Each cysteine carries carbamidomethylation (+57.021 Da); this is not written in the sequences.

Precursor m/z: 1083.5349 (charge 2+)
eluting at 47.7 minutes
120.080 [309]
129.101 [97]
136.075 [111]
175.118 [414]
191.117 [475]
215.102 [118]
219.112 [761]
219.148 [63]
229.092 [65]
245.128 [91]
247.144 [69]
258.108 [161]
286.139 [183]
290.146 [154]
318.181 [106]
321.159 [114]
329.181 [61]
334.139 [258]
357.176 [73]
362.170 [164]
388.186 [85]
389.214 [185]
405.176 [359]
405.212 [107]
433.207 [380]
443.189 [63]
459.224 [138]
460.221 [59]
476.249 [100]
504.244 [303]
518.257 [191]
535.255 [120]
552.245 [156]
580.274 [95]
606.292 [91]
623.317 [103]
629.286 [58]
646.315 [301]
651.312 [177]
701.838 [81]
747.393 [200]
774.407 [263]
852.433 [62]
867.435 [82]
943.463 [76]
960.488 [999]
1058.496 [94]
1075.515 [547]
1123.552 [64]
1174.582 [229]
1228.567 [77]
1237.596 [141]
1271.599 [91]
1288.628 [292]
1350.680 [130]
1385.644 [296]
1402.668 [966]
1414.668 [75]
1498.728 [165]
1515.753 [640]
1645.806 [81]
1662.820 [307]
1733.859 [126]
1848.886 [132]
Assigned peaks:
y1 +R 175.118
y2 +D 290.146
y3 +V 389.214
y4 +E 518.257
y5 +Q 646.315
y6 +K 774.407
y7 +W 960.488
y8 +D 1075.515
y9 +V 1174.582
y10 +N 1288.628
y11 +N 1402.668
y11^2+ 701.838
y12 +I 1515.753
y13 +F 1662.820
y14 +A 1733.859
y14^2+ 867.435
y15 +D 1848.886
b2 +AF 219.112
b3 +V 318.181
b4 +D 433.207
b5 +A 504.244
b6 +F 651.312
y5-NH3 629.286
y7-NH3 943.463
y8-NH3 1058.496
y10-NH3 1271.599
y11-NH3 1385.644
y12-NH3 1498.728
y13-NH3 1645.806
a2 191.117
a4 405.212
a5 476.249
a6 623.317
int(VD) 215.102
int(FV-CO) 219.148
int(NN) 229.092
int(FV) 247.144
int(QE) 258.108
int(VDA) 286.139
int(DAF) 334.139
int(QEV) 357.176
int(FVD) 362.170
int(NNVD) 443.189
imm. F 120.080
Peptide call: AFVDAFINNVDWKQEVDR
Probability correct: 99%
Close rivals: none found
Formula: C98H144N26O30
Calculated mass: 2165.0542 Da
Precursor mass error: +0.5 ppm
Explained intensity: 82%
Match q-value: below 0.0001
Neutral mass: 2165.055 Da

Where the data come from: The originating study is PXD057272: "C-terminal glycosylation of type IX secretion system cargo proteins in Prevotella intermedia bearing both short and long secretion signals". The sample is from Prevotella intermedia ATCC 25611 = DSM 20706. Recorded for this sample: strain: ATCC 25611; medium: brain-heart infusion and tryptic soy broth with hemin, vitamin K and cysteine; time: 24 h growth. Protease: trypsin. Source instrument: Orbitrap Fusion Lumos.